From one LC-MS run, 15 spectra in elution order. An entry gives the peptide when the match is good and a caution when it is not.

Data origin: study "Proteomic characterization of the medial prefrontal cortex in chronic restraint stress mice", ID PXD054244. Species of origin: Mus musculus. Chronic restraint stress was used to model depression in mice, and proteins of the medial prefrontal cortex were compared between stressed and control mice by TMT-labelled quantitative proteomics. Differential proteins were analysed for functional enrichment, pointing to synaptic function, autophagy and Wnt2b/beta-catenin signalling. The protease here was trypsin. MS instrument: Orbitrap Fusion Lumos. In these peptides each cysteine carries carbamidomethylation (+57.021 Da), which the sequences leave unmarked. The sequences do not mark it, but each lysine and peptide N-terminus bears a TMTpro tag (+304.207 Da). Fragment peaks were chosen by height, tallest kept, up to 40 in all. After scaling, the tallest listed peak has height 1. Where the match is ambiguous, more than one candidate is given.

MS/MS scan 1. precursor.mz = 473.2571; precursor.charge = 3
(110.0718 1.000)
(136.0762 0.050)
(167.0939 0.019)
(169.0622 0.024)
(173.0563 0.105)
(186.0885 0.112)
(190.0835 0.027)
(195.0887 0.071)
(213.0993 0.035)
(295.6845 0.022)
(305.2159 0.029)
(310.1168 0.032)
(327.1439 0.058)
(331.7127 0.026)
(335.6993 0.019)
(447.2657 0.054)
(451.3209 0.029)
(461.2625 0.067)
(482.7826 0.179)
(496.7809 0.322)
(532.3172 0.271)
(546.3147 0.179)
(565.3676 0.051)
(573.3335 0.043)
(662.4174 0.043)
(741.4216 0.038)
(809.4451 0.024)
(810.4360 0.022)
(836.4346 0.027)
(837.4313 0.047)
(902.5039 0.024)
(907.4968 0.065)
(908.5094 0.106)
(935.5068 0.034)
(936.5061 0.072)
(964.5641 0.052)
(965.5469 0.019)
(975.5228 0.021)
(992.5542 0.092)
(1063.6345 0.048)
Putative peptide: no reliable match

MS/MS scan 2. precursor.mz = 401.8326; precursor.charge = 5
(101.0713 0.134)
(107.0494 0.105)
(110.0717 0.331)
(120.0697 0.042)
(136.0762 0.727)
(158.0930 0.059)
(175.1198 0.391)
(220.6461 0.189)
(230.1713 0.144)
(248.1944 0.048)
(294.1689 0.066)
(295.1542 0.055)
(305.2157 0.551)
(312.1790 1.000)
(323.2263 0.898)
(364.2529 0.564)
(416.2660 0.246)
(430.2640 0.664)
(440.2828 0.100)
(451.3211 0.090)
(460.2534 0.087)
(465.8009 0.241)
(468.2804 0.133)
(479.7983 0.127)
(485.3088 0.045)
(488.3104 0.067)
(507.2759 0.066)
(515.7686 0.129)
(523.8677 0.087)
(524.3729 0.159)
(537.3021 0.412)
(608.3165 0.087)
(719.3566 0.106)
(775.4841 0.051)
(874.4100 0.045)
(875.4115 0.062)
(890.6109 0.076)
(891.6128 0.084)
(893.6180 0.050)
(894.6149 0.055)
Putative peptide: not identified

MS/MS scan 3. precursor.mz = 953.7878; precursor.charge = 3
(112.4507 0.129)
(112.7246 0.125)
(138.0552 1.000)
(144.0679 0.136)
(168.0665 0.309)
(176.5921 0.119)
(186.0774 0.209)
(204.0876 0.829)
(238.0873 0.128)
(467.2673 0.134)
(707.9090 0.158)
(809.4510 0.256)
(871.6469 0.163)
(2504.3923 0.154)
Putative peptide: unknown

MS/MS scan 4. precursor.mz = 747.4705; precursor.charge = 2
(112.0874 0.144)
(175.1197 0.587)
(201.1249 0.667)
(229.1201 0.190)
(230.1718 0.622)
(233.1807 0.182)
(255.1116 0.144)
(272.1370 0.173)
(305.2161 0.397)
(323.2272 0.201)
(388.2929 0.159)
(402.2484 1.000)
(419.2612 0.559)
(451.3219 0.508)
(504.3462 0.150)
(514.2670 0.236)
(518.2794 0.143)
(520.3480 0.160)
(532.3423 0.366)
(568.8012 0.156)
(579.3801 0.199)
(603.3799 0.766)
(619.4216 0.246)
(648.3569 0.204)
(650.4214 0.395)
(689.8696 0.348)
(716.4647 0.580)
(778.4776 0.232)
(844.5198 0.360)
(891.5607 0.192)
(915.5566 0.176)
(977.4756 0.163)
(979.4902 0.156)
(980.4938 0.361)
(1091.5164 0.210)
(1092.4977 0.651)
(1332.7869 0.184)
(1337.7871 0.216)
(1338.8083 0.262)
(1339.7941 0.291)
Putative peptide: NLALQAQK (prob. 0.95)
Molecular formula: C54[13C]14H118N14[15N]4O18
Bonds covered: 7 of 7
Protein match: Tumor necrosis factor alpha-induced protein 8-like protein 3 (Tnfaip8l3, Q3TBL6)
Residues: 26-33
Stretches of unproven order: none
Assignments: tag ion = 305.2161; b1+ = 419.2612; y1+ = 451.3219; a2+ = 504.3462; b2+ = 532.3423; y2+ = 579.3801; b3+ = 603.3799; y3+ = 650.4214; b4+ = 716.4647; y4+ = 778.4776; b5+ = 844.5198; y5+ = 891.5607; b6+ = 915.5566

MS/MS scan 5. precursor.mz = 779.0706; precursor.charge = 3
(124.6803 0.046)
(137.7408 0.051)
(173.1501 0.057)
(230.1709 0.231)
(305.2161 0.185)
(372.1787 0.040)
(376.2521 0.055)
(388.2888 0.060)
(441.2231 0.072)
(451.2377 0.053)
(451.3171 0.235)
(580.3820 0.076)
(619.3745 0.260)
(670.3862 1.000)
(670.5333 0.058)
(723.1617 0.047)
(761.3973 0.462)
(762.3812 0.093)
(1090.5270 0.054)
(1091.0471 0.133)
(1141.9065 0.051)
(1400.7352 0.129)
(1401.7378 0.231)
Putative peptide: none found

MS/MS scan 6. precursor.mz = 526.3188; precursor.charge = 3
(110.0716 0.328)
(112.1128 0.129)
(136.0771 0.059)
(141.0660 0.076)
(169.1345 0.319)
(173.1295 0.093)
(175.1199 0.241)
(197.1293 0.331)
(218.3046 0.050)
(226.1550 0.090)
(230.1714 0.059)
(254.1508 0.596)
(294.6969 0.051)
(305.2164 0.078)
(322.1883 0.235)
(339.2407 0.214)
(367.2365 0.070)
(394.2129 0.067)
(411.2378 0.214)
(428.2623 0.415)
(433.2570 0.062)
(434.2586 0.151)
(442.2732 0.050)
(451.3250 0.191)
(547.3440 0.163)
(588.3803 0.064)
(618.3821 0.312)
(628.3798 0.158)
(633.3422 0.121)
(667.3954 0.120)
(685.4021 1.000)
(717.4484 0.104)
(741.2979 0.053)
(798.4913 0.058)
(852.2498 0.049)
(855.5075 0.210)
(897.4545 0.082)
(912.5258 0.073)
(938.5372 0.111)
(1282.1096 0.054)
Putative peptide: no confident match

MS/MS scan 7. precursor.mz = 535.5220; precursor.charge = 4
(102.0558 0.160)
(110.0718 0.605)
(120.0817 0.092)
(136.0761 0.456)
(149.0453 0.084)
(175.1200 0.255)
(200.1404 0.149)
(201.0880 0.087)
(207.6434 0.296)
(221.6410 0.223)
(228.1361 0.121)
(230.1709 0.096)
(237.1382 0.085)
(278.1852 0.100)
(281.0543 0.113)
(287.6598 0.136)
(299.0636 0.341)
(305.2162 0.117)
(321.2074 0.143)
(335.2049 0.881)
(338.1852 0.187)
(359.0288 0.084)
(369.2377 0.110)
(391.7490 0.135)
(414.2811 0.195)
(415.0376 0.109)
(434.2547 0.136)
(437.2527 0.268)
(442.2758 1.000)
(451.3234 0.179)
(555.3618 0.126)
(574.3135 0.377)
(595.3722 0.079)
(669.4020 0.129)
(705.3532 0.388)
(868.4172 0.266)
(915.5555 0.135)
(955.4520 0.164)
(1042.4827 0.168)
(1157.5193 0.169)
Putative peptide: none found

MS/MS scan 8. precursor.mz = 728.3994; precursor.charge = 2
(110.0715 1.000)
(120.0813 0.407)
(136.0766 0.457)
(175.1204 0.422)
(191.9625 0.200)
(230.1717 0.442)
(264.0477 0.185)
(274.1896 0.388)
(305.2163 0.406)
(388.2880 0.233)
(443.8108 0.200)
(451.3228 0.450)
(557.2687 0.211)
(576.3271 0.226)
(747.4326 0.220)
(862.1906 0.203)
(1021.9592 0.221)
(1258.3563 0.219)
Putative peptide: not identified

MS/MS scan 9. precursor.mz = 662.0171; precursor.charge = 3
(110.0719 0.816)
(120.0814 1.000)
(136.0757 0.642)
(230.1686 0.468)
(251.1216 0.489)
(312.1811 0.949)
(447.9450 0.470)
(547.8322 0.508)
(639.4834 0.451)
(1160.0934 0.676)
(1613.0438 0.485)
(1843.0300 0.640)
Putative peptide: no reliable match

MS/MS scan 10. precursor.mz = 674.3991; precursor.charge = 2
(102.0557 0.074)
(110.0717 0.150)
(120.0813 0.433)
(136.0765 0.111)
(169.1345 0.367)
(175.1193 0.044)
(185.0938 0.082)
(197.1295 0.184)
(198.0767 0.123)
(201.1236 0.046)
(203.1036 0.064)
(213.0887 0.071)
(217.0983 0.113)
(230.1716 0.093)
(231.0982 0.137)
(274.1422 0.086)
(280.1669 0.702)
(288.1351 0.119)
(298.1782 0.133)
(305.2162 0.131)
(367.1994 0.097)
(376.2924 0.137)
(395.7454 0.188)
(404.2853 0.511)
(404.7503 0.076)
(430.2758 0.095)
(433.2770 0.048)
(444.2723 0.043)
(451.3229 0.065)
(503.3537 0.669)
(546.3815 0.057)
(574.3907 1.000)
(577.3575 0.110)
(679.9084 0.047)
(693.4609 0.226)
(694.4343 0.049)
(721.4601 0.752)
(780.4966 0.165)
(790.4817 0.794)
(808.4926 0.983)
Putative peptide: not identified

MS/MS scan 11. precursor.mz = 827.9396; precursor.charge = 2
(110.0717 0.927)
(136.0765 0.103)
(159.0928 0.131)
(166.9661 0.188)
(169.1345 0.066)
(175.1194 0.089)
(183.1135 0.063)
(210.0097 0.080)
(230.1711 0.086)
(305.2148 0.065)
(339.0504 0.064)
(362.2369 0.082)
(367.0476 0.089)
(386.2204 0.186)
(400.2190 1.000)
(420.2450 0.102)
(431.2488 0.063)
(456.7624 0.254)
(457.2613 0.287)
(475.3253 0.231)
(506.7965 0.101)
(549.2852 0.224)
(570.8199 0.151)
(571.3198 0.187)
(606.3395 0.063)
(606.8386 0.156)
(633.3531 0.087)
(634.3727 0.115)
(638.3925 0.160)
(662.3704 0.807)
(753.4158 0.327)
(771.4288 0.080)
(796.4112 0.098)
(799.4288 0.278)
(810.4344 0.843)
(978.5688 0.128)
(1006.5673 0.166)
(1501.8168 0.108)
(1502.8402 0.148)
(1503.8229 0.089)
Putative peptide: no peptide assigned

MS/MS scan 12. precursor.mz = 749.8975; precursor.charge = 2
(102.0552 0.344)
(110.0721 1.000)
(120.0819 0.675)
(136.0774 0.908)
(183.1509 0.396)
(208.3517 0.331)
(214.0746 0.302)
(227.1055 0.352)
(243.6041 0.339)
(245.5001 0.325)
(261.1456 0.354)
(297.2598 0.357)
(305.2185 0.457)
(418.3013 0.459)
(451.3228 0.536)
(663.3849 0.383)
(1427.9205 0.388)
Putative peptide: unidentified

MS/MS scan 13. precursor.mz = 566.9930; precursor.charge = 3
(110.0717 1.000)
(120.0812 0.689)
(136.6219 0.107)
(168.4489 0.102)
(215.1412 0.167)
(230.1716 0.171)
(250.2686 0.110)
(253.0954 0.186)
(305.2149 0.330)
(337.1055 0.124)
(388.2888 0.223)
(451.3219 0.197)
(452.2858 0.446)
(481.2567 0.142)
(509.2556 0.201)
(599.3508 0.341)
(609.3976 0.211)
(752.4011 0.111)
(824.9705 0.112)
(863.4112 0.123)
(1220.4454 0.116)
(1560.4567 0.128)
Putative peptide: no peptide assigned

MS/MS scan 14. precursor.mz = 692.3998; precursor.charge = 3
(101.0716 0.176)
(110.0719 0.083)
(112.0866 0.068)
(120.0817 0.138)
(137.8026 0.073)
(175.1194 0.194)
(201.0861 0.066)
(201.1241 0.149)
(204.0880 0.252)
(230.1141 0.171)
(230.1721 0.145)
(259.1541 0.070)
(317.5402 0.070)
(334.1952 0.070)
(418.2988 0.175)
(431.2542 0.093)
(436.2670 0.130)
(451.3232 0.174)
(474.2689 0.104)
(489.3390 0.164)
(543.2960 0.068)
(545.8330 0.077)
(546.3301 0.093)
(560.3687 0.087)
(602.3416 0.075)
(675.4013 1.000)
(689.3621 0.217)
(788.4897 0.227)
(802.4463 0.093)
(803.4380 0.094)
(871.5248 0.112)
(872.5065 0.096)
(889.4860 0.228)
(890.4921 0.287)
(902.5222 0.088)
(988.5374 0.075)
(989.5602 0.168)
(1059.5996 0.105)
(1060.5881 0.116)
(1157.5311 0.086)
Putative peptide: unidentified

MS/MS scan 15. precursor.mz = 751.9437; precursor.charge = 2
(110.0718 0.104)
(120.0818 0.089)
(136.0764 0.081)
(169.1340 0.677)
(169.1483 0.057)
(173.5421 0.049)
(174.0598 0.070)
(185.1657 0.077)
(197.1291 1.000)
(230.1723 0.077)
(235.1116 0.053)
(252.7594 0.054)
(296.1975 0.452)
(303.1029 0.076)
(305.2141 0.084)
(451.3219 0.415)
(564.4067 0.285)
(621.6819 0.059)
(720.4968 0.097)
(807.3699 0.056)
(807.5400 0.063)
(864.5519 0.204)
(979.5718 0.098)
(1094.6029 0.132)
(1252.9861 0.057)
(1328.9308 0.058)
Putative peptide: unidentified